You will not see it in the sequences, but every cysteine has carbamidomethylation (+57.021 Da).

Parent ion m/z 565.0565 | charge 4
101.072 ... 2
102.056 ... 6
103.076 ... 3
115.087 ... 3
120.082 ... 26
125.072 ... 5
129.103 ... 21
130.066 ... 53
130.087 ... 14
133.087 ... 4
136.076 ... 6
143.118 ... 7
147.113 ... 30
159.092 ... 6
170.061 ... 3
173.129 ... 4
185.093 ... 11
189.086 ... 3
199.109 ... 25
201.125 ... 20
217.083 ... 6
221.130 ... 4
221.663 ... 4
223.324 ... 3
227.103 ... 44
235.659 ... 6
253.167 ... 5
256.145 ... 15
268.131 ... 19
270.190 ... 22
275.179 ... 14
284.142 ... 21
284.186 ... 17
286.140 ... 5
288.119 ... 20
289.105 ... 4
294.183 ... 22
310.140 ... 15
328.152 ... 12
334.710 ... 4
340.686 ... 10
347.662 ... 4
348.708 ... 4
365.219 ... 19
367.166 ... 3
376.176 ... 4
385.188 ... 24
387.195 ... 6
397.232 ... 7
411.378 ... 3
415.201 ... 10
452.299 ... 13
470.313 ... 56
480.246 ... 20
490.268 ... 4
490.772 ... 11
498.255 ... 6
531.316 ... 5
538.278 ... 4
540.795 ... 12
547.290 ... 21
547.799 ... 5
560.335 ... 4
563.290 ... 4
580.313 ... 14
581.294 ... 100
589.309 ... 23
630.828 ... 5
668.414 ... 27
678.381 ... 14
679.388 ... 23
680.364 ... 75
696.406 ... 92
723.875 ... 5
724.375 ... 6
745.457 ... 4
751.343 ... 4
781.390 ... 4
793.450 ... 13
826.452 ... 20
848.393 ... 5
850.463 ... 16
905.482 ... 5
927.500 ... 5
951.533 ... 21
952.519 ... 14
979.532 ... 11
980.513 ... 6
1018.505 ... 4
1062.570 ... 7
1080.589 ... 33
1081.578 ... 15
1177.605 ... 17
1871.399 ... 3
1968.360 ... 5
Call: IRLSPEPWTPETGLVTDAFK - 99%
Modifications: none
Theoretical neutral mass: 2256.1790 Da
Mass error: +7.9 ppm
Matched intensity: 78%
Organism: Homo sapiens
Precursor neutral mass: 2256.197 Da
Order not shown by the fragments: I1-R2, L3-S4, P10-E11, G13-L14
Marked peaks: y_5+ (581.294) | b_6+ (696.406) | y_6+ (680.364) | b_4+ (470.313) | int PE (227.103) | b_9+ (1080.589) | y_1+ (147.113) | a_6+ (668.414) | imm(F) (120.082) | int TP (199.109) | int PWT (385.188) | y_11++ (589.309) | b_6-NH3+ (679.388) | b_2+ (270.190) | y_2+ (294.183) | int PW (284.142) | y_9+ (951.533) | y_1-H2O+ (129.103) | int LS (201.125) | int ETG (288.119) | y_4+ (480.246) | y_3+ (365.219) | y_11+ (1177.605) | b_5++ (284.186) | y_8+ (850.463) | int PW-CO (256.145) | int TPE-H2O (310.140) | b_6-H2O+ (678.381) | b_10-H2O++ (580.313) | b_5-H2O++ (275.179) | y_1-NH3+ (130.087) | b_7+ (793.450) | b_4-H2O+ (452.299) | b_9++ (540.795) | int TPE (328.152) | b_8+ (979.532) | int SP (185.093) | y_6++ (340.686) | b_9-H2O+ (1062.570) | b_7++ (397.232) | b_4++ (235.659) | int TD (217.083) | imm(W) (159.092) | int PETGL (498.255) | b_13-NH3++ (724.375) | imm(E) (102.056) | y_12-H2O++ (630.828) | b_13-H2O++ (723.875) | b_2-NH3+ (253.167) | int LS-CO (173.129) | b_8++ (490.268) | b_6++ (348.708) | y_14++ (781.390) | y_5-H2O+ (563.290) | int TD-CO (189.086)

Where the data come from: Sample source (organism): Homo sapiens. For digestion, trypsin was used. Spectra were acquired by HCD fragmentation.